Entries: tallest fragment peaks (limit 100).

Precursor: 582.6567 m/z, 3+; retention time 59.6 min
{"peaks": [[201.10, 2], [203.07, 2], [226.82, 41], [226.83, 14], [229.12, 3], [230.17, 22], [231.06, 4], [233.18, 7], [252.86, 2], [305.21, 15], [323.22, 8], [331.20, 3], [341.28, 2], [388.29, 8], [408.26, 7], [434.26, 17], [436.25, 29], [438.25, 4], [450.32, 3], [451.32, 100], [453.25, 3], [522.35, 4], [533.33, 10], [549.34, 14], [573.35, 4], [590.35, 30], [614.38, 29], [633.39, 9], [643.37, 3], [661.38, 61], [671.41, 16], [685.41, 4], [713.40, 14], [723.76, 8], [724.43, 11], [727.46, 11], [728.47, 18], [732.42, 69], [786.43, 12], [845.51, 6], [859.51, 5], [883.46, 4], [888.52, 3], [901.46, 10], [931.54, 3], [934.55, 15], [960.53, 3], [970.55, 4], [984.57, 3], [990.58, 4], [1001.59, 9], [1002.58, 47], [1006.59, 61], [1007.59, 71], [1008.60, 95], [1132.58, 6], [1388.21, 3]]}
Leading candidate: (tmtpro)-EVGAALDDGYK(tmtpro), 99%
PTMs: a TMTpro tag on the N-terminus and a TMTpro tag on K11
Elemental formula: C65[13C]14H126N14[15N]4O25
Calculated monoisotopic mass: 1744.9493 Da
Mass error: -0.6 ppm
Backbone bonds with an ion: 10 of 10
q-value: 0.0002
Order not fixed by the main ion series: none
Fragment assignments: 305.21 [intact tag]; 434.26 [b1]; 451.32 [y1]; 533.33 [b2]; 590.35 [b3]; 614.38 [y2]; 633.39 [a4]; 643.37 [b4-H2O]; 661.38 [b4]; 671.41 [y3]; 732.42 [b5]; 786.43 [y4]; 845.51 [b6]; 901.46 [y5]; 960.53 [b7]; 1132.58 [b9]

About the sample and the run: Enzyme: trypsin. Which instrument? Orbitrap Fusion Lumos.